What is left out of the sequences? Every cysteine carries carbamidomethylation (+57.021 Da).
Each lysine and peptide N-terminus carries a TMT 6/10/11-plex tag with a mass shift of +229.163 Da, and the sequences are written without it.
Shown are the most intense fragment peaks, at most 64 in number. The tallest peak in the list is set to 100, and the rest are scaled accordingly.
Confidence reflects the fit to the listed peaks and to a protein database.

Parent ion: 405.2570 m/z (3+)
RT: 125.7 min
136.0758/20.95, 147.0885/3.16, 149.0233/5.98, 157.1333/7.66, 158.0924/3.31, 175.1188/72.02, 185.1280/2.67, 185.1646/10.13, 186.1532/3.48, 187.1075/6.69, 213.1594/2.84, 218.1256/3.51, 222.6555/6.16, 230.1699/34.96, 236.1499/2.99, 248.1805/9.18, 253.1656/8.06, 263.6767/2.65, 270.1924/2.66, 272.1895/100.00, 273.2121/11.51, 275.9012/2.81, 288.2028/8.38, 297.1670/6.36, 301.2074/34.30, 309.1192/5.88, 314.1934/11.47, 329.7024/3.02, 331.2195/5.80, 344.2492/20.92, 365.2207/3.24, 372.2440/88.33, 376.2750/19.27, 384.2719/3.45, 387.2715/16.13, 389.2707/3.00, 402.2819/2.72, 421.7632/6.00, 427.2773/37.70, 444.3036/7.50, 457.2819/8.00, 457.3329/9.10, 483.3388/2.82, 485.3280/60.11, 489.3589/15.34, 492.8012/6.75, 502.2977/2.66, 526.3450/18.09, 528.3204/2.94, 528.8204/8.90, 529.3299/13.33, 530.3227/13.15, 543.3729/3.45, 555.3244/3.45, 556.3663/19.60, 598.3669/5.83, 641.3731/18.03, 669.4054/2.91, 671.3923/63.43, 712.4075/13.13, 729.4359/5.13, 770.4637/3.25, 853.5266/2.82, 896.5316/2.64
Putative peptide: AALADVLRR
P(correct): 99%
Modifications: only the fixed ones
Formula: C50[13C]4H97N16[15N]O14
Calculated mass: 1212.7505 Da
Mass error: -1.1 ppm
Share of listed intensity explained: 77%
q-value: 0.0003
Protein match: Echinoderm microtubule-associated protein-like 4 (EML4, Q9HC35)
Location: 43-51
Precursor neutral mass: 1212.749 Da
Order taken from the database: none
Labelled peaks: y(1) 175.1188, y(2) 331.2195, y(3) 444.3036, y(3)^2 222.6555, y(4) 543.3729, y(4)^2 272.1895, y(5)^2 329.7024, y(6) 729.4359, y(6)^2 365.2207, y(7)^2 421.7632, y(8)^2 457.2819, b(1) 301.2074, b(2) 372.2440, b(3) 485.3280, b(4) 556.3663, b(5) 671.3923, b(6) 770.4637, y(1)-NH3 158.0924, y(2)-NH3 314.1934, y(3)-NH3 427.2773, y(4)-NH3 526.3450, y(4)-NH3^2 263.6767, y(5)-NH3 641.3731, y(6)-NH3 712.4075, y(8)-NH3 896.5316, a(1) 273.2121, a(2) 344.2492, a(3) 457.3329, internal-AL-CO 157.1333, internal-AL 185.1280, internal-VL-CO 185.1646, internal-VL 213.1594, internal-LR 270.1924, whole tag 230.1699

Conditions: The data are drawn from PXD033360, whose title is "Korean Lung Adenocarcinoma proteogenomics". The sample analysed here came from Homo sapiens. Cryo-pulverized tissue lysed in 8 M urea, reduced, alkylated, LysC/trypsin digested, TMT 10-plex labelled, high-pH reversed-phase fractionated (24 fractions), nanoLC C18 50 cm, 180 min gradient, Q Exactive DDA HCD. Sample details: material: lung tissue; clinical group: never-smoker lung adenocarcinoma without EGFR or ALK alteration; extract: tryptic peptides, high-pH reversed-phase fraction, global proteome; fraction: 18. The protein sample was treated with trypsin for digestion. The fragmentation method was HCD, and the measurements were made on Q Exactive.